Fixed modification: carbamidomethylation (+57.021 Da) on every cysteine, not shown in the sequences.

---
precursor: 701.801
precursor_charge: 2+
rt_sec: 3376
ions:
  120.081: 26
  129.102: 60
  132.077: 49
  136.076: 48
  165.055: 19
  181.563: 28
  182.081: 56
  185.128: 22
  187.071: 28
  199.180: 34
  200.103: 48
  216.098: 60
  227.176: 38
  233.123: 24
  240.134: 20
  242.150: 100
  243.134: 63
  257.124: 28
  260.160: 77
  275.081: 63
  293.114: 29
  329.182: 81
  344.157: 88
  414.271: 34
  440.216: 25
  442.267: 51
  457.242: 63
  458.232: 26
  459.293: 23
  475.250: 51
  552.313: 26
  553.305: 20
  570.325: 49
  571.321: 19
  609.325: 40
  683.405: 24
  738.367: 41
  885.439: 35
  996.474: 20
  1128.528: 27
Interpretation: NCDQFEKLGEY (99%)
Molecular formula: C60H87N15O22S
Theoretical neutral mass: 1401.5871 Da
From protein: Albumin (ALB, P02769)
Position in protein: 414-424
Species: Bos taurus
Precursor neutral mass: 1401.587 Da
Cleavage: one end was not made by the enzyme
Stretches of unproven order: N1-C2, D3-Q4, K7-E10
Fragment annotation: F immonium = 120.081; Y immonium = 136.076; y1 = 182.081; b2 = 275.081; y2-H2O = 293.114; y5 = 609.325; y6 = 738.367; y7 = 885.439; y8-NH3 = 996.474; y9 = 1128.528

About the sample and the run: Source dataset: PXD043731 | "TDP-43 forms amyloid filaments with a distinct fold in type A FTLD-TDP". Material from Homo sapiens was analysed. Enzyme: chymotrypsin. The mass spectrometer used was Orbitrap Eclipse, with HCD as the fragmentation method.